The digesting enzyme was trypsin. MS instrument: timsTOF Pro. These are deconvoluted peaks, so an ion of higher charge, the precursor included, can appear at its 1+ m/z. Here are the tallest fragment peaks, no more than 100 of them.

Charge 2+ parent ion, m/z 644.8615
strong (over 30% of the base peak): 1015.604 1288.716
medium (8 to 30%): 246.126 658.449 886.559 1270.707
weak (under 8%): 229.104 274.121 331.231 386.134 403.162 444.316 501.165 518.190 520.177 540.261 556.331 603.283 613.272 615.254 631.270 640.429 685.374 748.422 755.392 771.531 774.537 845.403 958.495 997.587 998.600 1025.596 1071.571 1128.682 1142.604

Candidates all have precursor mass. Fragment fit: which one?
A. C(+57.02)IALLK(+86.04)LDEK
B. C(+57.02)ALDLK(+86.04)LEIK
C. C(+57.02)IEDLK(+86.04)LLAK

The peptide is C(+57.02)IEDLK(+86.04)LLAK (C).

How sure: probable
Interpreted peaks: 246.126 = a2; 274.121 = b2; 331.231 = y3; 403.162 = b3; 444.316 = y4; 518.190 = b4; 556.331 = y9-NH3++; 613.272 = b5-H2O; 631.270 = b5; 658.449 = y5; 771.531 = y6; 845.403 = b6; 886.559 = y7; 958.495 = b7; 997.587 = y8-H2O; 1015.604 = y8; 1071.571 = b8; 1128.682 = y9; 1142.604 = b9; 1288.716 = precursor